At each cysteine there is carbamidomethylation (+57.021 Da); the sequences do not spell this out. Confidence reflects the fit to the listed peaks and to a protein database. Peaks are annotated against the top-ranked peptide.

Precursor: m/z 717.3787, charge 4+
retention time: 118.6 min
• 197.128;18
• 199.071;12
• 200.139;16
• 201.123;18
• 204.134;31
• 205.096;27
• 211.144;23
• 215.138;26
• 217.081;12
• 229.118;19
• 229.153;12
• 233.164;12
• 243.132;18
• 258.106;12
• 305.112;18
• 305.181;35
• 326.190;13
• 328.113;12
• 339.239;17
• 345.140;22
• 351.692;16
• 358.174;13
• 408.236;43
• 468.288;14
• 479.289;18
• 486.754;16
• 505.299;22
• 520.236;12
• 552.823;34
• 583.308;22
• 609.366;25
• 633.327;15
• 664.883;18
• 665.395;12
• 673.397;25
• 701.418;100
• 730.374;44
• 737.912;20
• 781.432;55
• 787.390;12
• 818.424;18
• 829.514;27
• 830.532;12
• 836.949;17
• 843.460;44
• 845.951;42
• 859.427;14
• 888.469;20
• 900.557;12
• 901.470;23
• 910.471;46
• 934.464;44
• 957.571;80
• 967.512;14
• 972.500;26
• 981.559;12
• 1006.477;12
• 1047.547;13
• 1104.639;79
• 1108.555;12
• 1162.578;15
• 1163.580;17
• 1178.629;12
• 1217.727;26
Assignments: y2+ +GK = 204.13 | y3+ +T = 305.18 | y5+ +SL = 505.30 | y7+ +PV = 701.42 | y8+ +K = 829.51 | y9+ +A = 900.56 | y10+ +G = 957.57 | y10++ = 479.29 | y11+ +F = 1104.64 | y11++ = 552.82 | y12+ +L = 1217.73 | y12++ = 609.37 | y13++ +Q = 673.40 | y14++ +E = 737.91 | y15++ +S = 781.43 | y16++ +Q[Deamidated] = 845.95 | y17++ +E = 910.47 | y21++ = 1162.58 | b2+ +GF = 205.10 | b7+ = 787.39 | b8+ +F = 934.46 | b9+ +L = 1047.55 | y4-NH3++ = 201.12 | y13-NH3++ = 664.88 | y16-H2O++ = 836.95 | y17-H2O++ = 901.47 | internal PV = 197.13 | internal Q[Deamidated]S-H2O = 199.07 | internal AK = 200.14 | internal PI = 211.14 | internal LT = 215.14 | internal Q[Deamidated]S = 217.08 | internal LE = 243.13 | internal EQ = 258.11 | internal PIK = 339.24 | internal SEQ = 345.14 | internal KEDF = 520.24 | internal PIKED = 583.31 | internal PIKEDF = 730.37
Putative IDs:
1) GFPIKEDFLEQ[Deamidated]SEQLFGAKPVSLTGK (prob. 0.98)
Formula: C132H204N30O41
Monoisotopic mass: 2865.4800 Da
Intensity explained: 72%
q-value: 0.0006
From protein: Alpha-2-antiplasmin (SERPINF2, P08697)
Position in protein: 171-196
Organism: Homo sapiens
Neutral mass: 2865.486 Da
Order not fixed by the main ion series: G1-F2, P3-K5, E6-D7, P20-V21, S22-L23, G25-K26

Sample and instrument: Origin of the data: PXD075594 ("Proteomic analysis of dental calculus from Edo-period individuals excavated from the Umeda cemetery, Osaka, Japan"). In terms of species, the sample is from Homo sapiens. Conditions of this sample: material: dental calculus (archaeological). Proteins were digested with trypsin. Instrument = Q Exactive Plus; fragmentation = HCD.